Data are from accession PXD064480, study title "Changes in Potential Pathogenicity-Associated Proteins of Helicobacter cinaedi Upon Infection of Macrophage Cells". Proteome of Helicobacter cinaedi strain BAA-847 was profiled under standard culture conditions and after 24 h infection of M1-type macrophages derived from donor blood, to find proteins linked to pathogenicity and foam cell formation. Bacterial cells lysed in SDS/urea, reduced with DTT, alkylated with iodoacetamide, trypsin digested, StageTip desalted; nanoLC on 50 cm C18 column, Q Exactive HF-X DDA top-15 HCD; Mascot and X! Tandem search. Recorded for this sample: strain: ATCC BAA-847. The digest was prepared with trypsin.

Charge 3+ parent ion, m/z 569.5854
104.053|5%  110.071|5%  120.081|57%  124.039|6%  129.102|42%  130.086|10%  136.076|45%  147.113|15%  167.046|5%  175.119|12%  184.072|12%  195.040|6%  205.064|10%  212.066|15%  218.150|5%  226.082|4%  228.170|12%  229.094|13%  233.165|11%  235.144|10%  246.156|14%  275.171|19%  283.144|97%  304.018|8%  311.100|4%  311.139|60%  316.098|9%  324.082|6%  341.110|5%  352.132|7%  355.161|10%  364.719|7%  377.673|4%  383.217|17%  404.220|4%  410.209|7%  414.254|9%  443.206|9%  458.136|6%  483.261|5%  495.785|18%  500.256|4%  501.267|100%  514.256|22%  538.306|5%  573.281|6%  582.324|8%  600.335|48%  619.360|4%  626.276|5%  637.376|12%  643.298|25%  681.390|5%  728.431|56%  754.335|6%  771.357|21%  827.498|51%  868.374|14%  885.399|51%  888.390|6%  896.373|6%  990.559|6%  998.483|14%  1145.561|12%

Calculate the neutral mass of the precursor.
By the relation M = (m/z − 1.00728) × 3, M is 1705.734 Da.

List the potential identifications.
NNEGM[Oxidation]FINQEMHAR - very high, 99%

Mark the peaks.
imm F 120.081
y7 885.399
y5 643.298
y4 514.256
y6 771.357
y3 383.217
b2-17 212.066
y2 246.156
y8 998.483
y7-17 868.374
b2 229.094
y1 175.119
y9 1145.561
y7^2 443.206
GM[Oxidation]F internal 352.132
y6-17 754.335
y9^2 573.281
imm M 104.053
b3-17 341.110
y5-17 626.276
imm H 110.071
y6-17^2 377.673

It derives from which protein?
PPIC-type PPIASE domain protein (HCCG_01073, A0ABN0BAC2), residues 145 to 158 (other genes whose proteins hold it: 1).

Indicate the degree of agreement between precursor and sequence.
That is an error of +2.5 ppm, since the calculated m/z is 569.5840.

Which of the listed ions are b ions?
b2.

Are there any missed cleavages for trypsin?
Missed sites: 0.